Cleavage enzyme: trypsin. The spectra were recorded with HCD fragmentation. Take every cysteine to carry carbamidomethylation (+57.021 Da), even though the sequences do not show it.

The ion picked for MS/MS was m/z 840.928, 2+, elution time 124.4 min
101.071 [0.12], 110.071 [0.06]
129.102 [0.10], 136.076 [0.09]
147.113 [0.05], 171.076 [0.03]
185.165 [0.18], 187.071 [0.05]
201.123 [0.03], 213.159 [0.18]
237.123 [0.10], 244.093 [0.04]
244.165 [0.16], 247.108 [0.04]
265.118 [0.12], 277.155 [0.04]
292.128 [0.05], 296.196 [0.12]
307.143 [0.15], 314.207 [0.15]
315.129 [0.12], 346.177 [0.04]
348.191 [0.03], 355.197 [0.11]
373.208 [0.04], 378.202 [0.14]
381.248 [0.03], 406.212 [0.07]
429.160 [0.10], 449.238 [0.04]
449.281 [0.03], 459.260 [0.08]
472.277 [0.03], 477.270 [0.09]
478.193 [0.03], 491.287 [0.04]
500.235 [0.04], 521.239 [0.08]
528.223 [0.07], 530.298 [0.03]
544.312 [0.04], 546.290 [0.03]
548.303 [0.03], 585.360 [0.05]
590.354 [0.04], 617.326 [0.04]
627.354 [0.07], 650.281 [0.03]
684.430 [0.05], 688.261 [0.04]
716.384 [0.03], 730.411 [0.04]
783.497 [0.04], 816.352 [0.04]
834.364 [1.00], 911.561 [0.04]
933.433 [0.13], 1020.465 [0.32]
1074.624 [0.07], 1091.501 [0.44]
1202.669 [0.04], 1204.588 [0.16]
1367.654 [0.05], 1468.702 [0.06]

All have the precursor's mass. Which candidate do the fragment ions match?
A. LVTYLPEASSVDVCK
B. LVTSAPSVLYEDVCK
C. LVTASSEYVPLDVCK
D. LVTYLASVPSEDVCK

D fits best.

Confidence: 99%
Labelled peaks: y1-H2O 129.10; Imm-Y 136.08; y1 147.11; a2 185.17; internal VT 201.12; b2 213.16; internal TY-CO 237.12; internal TY-H2O 247.11; internal TY 265.12; internal YL 277.16; b3-H2O 296.20; y2 307.14; b3 314.21; internal YLA 348.19; internal ASVP 355.20; internal TYL 378.20; y3 406.21; internal PSED 429.16; internal TYLA 449.24; b4-H2O 459.26; b4 477.27; y4 521.24; b5 590.35; y5 650.28; internal PSEDVC 688.26; b7-H2O 730.41; y7-H2O 816.35; y7 834.36; y8 933.43; y9 1020.47; y10 1091.50; y11 1204.59; y12 1367.65; y13 1468.70